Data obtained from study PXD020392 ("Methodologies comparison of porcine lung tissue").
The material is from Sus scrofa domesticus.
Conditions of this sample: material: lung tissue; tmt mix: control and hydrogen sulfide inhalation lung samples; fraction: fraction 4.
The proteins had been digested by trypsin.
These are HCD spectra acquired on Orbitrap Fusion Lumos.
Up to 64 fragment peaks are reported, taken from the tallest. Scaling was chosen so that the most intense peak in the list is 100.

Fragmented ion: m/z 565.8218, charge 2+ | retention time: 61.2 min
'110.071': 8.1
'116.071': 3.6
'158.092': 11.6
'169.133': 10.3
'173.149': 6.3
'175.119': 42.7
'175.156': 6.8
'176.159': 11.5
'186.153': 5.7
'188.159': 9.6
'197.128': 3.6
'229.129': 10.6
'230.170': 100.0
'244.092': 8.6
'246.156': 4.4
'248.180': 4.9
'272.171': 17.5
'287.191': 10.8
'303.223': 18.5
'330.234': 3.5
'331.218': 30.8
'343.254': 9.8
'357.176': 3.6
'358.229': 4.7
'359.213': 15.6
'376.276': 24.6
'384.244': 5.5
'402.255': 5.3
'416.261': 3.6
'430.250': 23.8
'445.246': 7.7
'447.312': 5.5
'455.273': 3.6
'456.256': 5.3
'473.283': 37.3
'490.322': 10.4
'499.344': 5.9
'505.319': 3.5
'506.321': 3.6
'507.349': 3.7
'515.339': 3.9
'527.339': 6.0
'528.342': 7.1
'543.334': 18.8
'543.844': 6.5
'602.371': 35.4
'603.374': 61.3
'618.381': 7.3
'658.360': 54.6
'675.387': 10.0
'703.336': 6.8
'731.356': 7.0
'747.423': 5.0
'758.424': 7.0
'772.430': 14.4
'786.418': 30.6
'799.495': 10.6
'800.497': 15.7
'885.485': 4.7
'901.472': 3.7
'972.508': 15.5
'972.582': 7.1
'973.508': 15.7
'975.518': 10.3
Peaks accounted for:
y1-NH3: 158.092
y1: 175.119
y2-NH3: 229.129
intact tag: 230.170
y2: 246.156
a1: 331.218
int. IDQ: 357.176
b1: 359.213
a2: 402.255
b2: 430.250
y4-H2O: 455.273
y4-NH3: 456.256
y4: 473.283
a3: 515.339
b3: 543.334
b4: 658.360
a5: 758.424
y7: 772.430
b5: 786.418
b6: 885.485
Ranking:
- (tmt)-EAIDQVAR [firm, 99%]
Modified residues: a TMT 6/10/11-plex tag on the N-terminus | Calculated mass: 1129.6294 Da | Matched intensity: 49% | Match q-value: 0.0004 | Measured neutral mass: 1129.629 Da | Residues the ladder does not order: none